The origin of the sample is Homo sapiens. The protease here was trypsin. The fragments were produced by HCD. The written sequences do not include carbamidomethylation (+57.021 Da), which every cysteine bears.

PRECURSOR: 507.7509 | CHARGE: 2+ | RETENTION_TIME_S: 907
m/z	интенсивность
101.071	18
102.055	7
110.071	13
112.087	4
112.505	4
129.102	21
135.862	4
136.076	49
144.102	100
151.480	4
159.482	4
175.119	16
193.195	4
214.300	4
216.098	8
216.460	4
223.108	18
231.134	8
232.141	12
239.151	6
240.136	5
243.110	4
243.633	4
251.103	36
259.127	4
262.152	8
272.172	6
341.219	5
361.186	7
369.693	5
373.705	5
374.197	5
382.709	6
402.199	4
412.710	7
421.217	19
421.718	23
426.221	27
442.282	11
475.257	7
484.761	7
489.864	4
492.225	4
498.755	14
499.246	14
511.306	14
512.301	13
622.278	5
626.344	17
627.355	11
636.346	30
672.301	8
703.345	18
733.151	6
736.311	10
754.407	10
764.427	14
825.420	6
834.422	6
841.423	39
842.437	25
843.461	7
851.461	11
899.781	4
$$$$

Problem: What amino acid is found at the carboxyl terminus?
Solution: The residue is arginine (R).

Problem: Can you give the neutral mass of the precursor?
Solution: Using (m/z − 1.00728) × 2, the mass is 1013.487 Da.

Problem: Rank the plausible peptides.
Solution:
- YSQKFQ[+0.9840]GR (confidence 99%)

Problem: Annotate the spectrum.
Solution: 101.071 Imm-Q, 112.087 Imm-R-NH3, 136.076 Imm-Y, 175.119 y1, 223.108 a2, 232.141 y2, 251.103 b2, 361.186 y3, 374.197 y6-NH3 2+, 382.709 y6 2+, 426.221 y7 2+, 498.755 p-H2O 2+, 499.246 p-NH3 2+, 636.346 y5, 834.422 y7-NH3

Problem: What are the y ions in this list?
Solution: y1, y2, y3, y5, y6 and y7.

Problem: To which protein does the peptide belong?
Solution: Immunoglobulin heavy variable 1-3 (IGHV1-3, A0A0C4DH29), residues 79 to 86.

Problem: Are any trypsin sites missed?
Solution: Missed after K4; count 1.